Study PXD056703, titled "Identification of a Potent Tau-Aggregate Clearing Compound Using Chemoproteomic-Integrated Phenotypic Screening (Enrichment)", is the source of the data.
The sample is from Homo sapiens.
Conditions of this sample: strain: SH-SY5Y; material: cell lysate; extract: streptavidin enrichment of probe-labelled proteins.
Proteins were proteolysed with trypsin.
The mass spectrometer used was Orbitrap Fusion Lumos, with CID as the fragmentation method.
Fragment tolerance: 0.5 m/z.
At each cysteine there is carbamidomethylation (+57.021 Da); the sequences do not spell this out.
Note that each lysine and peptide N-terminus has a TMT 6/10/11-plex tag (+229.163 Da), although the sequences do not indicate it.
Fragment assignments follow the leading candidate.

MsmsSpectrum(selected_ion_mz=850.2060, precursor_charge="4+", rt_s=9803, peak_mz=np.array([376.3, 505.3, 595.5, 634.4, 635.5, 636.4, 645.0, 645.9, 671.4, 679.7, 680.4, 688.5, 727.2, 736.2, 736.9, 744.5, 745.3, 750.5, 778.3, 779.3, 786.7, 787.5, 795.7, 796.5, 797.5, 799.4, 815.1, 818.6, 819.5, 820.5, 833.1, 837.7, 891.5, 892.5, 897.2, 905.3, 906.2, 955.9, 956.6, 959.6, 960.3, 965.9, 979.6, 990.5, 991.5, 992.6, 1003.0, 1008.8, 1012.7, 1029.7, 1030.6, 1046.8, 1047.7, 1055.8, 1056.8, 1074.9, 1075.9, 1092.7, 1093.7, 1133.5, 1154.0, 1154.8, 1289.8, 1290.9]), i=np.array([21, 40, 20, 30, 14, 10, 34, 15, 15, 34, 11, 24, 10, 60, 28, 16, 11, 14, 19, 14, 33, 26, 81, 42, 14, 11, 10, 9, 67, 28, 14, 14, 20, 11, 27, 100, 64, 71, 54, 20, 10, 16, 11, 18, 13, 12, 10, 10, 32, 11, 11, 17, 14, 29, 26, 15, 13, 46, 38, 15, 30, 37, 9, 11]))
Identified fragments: 376.3 y(1) | 505.3 y(2) | 819.5 y(5) | 1289.8 y(10) | 905.3 y(14)++ | 955.9 y(15)++ | 1055.8 y(17)++ | 1154.0 y(19)++ | 891.5 b(7) | 1092.7 b(9) | 795.7 b(14)++ | 786.7 b(14)-H2O++ | 750.5 a(6) | 634.4 y(3) or b(4) | 1133.5 b(20)++ or y(8) | 820.5 y(5) isotope | 892.5 b(7) isotope | 1093.7 b(9) isotope
Possible peptides:
1. FGLSSGLSNPVSLTPFQFGVSNLGQEEK, 0.90
Formula: C148[13C]8H243N35[15N]2O47
Bond coverage: 9 of 27
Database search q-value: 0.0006
Species: Homo sapiens